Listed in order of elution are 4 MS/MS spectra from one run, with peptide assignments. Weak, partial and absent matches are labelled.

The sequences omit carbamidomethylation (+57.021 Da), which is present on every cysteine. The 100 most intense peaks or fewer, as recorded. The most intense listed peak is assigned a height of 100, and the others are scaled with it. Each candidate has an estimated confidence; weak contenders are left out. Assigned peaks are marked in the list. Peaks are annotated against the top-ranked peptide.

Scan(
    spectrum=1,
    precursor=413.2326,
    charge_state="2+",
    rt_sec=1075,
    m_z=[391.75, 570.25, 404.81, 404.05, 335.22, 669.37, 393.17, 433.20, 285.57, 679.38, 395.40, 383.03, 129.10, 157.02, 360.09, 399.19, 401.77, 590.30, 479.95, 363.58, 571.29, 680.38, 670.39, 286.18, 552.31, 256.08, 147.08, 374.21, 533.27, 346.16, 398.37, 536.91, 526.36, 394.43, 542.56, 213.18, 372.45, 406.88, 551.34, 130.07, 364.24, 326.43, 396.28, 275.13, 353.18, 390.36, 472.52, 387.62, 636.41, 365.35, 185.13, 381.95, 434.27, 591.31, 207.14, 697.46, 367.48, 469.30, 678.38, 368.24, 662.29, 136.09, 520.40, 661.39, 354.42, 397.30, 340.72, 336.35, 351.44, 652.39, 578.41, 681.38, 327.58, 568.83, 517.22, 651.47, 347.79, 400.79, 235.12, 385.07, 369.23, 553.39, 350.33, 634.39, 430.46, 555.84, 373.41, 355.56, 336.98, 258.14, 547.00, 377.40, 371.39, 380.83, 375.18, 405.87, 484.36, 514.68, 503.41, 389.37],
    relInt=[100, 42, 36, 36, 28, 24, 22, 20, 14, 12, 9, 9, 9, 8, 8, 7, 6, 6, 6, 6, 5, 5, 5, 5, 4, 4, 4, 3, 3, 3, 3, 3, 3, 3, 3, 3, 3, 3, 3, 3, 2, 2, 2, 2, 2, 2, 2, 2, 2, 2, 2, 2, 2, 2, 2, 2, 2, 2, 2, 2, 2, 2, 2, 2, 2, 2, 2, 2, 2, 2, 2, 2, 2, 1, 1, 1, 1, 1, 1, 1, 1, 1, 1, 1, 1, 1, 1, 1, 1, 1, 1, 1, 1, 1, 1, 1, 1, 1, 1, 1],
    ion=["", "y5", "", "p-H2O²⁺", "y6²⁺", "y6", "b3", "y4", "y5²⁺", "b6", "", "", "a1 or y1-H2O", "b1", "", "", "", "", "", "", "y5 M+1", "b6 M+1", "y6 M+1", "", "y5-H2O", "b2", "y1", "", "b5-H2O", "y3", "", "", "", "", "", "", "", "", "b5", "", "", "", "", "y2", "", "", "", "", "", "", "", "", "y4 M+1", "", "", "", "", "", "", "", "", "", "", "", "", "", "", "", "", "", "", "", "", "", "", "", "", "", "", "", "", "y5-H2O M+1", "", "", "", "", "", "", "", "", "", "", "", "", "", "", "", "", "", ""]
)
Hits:
  [Carbamyl]-IVHSAQK 85%
Modified residues: carbamylation on the N-terminus
Elemental formula: C35H60N12O11
Precursor mass error: +0.2 ppm
Bonds covered: 6 of 6

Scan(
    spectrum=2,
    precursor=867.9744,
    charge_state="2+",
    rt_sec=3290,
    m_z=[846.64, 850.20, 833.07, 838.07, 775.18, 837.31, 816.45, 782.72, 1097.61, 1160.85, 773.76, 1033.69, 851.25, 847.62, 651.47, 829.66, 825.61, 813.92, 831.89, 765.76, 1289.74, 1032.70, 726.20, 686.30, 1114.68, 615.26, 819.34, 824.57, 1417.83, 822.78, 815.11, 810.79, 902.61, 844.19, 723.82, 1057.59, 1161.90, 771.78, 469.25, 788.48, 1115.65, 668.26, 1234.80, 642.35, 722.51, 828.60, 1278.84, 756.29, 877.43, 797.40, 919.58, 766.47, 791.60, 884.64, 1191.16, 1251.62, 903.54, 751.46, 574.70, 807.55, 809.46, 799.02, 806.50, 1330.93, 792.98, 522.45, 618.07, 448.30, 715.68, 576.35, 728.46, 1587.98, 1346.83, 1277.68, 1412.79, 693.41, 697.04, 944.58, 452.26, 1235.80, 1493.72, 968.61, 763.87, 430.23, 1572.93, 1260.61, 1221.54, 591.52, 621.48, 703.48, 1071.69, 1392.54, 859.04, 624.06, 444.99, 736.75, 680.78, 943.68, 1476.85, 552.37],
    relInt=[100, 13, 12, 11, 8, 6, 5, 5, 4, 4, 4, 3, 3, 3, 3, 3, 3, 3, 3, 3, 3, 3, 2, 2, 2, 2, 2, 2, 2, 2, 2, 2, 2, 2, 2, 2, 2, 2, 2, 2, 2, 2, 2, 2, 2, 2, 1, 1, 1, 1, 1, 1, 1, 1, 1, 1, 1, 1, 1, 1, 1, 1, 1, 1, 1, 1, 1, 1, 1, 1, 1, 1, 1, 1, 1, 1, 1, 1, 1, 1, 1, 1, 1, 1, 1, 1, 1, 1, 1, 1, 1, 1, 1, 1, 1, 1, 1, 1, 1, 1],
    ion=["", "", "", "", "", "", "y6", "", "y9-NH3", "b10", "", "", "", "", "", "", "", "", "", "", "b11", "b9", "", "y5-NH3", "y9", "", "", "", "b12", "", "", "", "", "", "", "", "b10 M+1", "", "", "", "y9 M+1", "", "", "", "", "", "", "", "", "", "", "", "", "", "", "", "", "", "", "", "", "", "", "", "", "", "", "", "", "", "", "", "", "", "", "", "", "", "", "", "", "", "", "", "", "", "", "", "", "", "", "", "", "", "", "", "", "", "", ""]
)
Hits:
  KLSEYGLQLQEKQK[Carbamyl] 35%
  KLSEYGLQLQEK[Carbamyl]QK 5%
The site of the modification is ambiguous.

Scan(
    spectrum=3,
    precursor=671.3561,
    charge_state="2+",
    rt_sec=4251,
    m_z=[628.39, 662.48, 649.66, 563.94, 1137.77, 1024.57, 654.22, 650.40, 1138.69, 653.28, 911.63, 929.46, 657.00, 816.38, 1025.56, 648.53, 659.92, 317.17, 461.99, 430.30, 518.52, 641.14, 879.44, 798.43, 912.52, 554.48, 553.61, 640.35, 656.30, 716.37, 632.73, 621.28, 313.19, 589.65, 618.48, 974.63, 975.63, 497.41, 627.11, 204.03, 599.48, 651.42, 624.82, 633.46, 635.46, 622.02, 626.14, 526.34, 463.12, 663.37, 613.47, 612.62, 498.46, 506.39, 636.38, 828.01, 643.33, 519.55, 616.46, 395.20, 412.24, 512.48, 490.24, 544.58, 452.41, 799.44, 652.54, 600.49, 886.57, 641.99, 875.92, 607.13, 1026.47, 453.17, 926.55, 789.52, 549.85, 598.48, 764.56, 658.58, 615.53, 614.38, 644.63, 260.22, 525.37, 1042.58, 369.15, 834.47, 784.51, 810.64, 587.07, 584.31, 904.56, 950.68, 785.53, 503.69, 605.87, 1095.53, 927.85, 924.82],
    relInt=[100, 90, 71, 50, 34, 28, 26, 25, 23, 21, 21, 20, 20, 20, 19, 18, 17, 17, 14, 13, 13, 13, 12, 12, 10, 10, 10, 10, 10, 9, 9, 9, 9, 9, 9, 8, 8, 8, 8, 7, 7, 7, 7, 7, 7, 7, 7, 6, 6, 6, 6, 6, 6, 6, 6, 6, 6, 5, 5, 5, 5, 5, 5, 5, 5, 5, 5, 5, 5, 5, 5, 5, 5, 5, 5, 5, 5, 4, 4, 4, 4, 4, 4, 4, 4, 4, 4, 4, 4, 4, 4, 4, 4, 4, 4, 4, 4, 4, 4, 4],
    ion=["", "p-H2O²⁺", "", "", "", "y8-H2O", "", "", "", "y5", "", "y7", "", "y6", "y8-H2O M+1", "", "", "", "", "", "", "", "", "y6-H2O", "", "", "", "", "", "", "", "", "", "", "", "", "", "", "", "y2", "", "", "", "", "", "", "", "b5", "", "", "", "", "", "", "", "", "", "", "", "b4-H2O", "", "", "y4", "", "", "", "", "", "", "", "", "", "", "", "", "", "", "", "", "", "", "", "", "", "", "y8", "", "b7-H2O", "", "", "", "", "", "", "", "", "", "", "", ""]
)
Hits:
  TPTILYYK[Carbamyl]DGK 80%

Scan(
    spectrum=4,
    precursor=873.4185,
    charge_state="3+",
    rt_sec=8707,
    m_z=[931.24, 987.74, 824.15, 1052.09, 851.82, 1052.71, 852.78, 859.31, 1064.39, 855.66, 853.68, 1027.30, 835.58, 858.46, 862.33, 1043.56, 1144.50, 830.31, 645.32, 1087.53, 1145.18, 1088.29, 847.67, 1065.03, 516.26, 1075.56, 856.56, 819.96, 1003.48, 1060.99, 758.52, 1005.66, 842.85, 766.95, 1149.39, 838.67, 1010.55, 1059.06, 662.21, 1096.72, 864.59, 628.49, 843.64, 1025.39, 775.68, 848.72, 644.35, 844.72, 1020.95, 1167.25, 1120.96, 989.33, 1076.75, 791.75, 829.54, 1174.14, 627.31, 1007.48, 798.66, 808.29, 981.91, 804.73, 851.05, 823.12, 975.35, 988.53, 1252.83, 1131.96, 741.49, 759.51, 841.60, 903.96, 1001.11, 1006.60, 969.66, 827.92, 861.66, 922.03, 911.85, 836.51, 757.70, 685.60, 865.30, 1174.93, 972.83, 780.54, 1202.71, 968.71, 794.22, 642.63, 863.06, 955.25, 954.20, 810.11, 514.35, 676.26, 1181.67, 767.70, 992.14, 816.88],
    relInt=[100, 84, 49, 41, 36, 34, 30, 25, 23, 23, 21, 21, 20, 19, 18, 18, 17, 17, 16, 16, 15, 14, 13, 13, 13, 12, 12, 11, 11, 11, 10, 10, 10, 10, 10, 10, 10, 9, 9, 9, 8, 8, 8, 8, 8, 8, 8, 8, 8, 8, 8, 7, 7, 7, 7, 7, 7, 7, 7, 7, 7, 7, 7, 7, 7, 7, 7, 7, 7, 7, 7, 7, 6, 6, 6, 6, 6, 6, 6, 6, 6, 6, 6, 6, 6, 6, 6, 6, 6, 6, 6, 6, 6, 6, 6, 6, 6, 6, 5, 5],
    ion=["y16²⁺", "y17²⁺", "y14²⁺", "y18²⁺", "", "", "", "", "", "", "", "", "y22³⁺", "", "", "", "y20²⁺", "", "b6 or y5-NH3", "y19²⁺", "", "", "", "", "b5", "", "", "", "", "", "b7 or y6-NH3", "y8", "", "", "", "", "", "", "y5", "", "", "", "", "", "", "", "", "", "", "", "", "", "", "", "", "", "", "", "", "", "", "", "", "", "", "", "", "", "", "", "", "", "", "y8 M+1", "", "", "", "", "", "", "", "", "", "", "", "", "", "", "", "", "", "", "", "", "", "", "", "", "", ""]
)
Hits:
  [Carbamyl]-ASENAEIDVPQAMVDTELDRMLK 65%

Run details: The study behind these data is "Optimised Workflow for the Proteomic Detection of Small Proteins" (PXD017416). This sample is of Bacillus subtilis subsp. subtilis str. 168 origin. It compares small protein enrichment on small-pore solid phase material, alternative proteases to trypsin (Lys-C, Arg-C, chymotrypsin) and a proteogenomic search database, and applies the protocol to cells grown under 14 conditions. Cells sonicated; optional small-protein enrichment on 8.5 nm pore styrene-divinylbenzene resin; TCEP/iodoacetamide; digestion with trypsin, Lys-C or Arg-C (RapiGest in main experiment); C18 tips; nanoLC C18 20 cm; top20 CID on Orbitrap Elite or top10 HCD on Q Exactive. The peptides come from proteins digested with trypsin. Tandem mass spectra were obtained by CID. The fragment scans are low resolution (about ±0.5 m/z).